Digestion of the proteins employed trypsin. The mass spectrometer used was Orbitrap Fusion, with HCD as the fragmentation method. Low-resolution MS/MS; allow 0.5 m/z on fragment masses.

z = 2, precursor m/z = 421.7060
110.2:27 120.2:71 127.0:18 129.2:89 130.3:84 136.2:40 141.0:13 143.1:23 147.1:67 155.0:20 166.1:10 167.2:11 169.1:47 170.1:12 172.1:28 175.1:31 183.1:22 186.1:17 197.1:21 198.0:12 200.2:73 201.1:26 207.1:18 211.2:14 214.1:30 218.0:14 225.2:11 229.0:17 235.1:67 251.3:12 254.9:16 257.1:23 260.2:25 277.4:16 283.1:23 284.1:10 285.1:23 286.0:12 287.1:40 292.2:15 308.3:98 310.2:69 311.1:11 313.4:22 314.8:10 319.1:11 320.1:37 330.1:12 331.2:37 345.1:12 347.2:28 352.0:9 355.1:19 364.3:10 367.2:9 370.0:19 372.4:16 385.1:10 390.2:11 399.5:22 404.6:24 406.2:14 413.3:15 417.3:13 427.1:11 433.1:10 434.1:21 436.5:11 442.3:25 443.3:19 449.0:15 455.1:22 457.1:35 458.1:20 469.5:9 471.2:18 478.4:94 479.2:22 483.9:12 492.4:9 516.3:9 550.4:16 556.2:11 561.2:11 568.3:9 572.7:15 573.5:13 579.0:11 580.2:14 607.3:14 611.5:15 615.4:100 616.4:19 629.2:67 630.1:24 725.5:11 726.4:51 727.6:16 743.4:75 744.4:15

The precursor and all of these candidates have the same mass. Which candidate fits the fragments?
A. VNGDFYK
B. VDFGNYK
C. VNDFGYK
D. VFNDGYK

A fits best. Matches among the b and y ions: 10 for A, 5 for B, 8 for C and 5 for D.

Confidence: near certain, 99%
Peak labels: [(129.2, "y1-H2O+"), (743.4, "y6+"), (120.2, "imm. F"), (310.2, "y2+"), (629.2, "y5+"), (147.1, "y1+"), (136.2, "imm. Y"), (214.1, "b2+"), (630.1, "y5+ M+1"), (197.1, "b2-NH3+"), (186.1, "a2+"), (744.4, "y6+ M+1")]